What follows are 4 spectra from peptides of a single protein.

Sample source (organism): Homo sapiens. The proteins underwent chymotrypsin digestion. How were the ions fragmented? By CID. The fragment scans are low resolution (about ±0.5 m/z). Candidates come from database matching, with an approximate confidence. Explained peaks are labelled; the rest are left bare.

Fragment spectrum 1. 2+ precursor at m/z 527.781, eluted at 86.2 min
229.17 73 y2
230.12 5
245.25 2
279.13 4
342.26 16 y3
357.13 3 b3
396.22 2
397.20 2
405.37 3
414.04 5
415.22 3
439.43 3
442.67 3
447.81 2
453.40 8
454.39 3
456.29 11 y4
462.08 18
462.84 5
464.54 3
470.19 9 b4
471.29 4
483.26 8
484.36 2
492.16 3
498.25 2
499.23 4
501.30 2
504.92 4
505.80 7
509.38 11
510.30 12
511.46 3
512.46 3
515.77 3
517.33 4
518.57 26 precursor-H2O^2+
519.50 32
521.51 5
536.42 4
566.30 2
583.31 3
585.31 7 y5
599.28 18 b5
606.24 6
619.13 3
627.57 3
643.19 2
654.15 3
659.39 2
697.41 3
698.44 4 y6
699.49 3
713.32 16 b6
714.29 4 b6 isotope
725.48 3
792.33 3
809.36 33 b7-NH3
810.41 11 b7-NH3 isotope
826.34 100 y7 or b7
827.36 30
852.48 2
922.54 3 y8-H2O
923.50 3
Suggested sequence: NNQLENLPL - 99%

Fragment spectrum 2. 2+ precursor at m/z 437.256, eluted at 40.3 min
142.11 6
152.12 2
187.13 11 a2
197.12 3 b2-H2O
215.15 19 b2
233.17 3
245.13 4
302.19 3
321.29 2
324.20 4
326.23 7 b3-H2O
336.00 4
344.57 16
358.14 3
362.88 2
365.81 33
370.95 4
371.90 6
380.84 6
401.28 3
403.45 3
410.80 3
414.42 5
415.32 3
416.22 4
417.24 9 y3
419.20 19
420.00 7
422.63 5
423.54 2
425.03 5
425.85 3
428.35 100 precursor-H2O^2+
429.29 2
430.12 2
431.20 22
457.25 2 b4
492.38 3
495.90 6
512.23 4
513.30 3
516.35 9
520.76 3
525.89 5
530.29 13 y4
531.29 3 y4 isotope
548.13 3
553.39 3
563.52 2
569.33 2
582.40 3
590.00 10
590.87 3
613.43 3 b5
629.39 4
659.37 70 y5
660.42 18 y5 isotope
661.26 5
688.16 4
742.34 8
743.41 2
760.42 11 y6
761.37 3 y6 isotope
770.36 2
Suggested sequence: LTELREL - 99%

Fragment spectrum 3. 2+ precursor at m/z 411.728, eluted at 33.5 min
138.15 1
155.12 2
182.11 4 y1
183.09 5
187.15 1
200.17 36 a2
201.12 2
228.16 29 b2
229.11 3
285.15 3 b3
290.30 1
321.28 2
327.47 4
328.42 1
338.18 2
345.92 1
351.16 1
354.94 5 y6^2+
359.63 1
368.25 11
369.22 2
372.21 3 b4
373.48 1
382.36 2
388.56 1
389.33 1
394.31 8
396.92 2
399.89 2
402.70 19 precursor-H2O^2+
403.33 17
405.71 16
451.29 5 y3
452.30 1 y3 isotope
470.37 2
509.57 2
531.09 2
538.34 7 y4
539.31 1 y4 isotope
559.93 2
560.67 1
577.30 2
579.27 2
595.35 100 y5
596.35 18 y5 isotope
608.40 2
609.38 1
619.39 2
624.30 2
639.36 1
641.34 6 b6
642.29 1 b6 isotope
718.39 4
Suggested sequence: NLGSLRY - 98%

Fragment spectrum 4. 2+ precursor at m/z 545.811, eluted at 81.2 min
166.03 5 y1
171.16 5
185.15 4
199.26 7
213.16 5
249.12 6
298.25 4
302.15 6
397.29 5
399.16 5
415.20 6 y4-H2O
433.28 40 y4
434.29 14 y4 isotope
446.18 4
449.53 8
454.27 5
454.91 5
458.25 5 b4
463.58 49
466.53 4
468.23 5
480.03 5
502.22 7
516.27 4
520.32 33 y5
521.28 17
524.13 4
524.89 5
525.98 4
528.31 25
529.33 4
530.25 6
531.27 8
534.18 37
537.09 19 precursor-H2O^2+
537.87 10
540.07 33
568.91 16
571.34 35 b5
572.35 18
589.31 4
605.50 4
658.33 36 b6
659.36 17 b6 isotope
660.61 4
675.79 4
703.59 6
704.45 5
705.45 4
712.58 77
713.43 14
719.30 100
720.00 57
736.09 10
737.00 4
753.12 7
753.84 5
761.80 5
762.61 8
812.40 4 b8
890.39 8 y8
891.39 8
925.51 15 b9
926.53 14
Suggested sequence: SLKELSPGIF - 99%

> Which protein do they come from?
Leucine-rich repeat-containing protein 15 (LRRC15, Q8TF66).

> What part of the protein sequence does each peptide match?
NLGSLRY (99-105), SLKELSPGIF (280-289), LTELREL (340-346), NNQLENLPL (398-406).

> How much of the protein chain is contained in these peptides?
They cover 33 of 581 residues (6%).